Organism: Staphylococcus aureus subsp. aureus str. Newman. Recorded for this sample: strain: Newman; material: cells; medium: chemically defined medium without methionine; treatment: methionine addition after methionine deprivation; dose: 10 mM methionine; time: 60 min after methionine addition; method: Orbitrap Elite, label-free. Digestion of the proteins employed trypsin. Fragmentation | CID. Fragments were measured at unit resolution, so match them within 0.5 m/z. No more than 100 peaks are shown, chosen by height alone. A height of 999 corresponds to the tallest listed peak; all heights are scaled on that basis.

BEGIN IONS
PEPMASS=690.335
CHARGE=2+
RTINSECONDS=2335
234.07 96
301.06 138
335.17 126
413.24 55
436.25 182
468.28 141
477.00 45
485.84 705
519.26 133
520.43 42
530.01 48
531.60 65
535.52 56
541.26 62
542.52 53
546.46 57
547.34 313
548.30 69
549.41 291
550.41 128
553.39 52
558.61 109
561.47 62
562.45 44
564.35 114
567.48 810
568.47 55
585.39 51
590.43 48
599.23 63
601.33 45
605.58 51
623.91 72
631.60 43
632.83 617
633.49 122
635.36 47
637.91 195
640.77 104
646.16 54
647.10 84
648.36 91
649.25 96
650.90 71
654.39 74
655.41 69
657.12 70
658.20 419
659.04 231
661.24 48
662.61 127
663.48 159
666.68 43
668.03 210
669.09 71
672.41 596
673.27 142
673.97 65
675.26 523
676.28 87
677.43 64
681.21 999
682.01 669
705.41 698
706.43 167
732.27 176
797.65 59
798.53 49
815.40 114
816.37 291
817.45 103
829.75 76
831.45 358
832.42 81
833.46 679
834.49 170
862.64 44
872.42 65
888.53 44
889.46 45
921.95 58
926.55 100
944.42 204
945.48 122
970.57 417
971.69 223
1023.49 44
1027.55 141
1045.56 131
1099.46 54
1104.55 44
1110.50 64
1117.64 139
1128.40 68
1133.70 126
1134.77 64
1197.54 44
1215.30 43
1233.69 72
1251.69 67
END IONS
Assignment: DMYHQGVLTTSK
Confidence: 99%
Mods: none
Calculated mass: 1378.6551 Da
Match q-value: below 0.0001
Marked peaks:
| m/z | ion |
|---|---|
| 234.07 | y2 |
| 335.17 | y3 |
| 436.25 | y4 |
| 549.41 | y5 |
| 648.36 | y6 |
| 705.41 | y7 |
| 833.46 | y8 |
| 970.57 | y9 |
| 485.84 | y9^2 |
| 1133.70 | y10 |
| 567.48 | y10^2 |
| 632.83 | y11^2 |
| 547.34 | b4 |
| 675.26 | b5 |
| 732.27 | b6 |
| 831.45 | b7 |
| 944.42 | b8 |
| 1045.56 | b9 |
| 1233.69 | b11 |
| 658.20 | b5-NH3 |
| 1027.55 | b9-H2O |
| 519.26 | a4 |
| 681.21 | p-H2O^2 |
| 548.30 | b4 M+1 |
| 550.41 | y5 M+1 |
| 659.04 | b5-NH3 M+1 |
| 676.28 | b5 M+1 |
| 706.43 | y7 M+1 |
| 832.42 | b7 M+1 |
| 834.49 | y8 M+1 |
| 945.48 | b8 M+1 |
| 971.69 | y9 M+1 |
| 1134.77 | y10 M+1 |